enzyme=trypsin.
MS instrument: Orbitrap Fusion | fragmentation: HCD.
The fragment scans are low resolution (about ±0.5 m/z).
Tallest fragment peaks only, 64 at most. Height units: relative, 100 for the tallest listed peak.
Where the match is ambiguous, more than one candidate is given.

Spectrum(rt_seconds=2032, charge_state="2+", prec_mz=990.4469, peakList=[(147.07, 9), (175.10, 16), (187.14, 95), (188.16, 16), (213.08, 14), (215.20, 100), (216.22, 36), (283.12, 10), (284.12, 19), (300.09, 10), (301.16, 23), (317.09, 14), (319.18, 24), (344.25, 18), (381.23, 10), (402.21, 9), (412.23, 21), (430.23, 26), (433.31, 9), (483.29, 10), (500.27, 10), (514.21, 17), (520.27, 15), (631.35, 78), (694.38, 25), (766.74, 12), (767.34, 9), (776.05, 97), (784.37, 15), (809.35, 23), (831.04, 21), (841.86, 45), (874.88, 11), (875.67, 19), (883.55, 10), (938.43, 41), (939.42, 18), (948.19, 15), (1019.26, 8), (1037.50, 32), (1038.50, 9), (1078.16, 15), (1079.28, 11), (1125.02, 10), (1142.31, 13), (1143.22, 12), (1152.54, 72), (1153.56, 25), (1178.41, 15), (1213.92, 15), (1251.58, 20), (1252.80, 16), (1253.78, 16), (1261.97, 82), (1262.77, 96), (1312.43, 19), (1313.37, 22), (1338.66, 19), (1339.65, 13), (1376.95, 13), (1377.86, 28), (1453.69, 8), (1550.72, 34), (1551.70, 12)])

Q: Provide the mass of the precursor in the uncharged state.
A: 1978.879 Da, i.e. (m/z − 1.00728) × 2.

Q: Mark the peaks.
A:
147.07	y1 +K
433.31	y4 +SAQ
520.27	y5 +S
694.38	y7 +CA
809.35	y8 +D
938.43	y9 +E
1037.50	y10 +V
1152.54	y11 +D
1251.58	y12 +V
1338.66	y13 +S
1453.69	y14 +D
1550.72	y15 +P
776.05	y15^2+
883.55	y17^2+ +SQ
215.20	b2 +IT
430.23	b4 +SQ
831.04	y16-H2O^2+
284.12	b3-H2O
412.23	b4-H2O
187.14	a2
402.21	a4
939.42	y9 M+1
1038.50	y10 M+1
1339.65	y13 M+1
1551.70	y15 M+1

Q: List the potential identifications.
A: ITSQPDSVDVEDCASSAQK
Confidence in the match: 0.99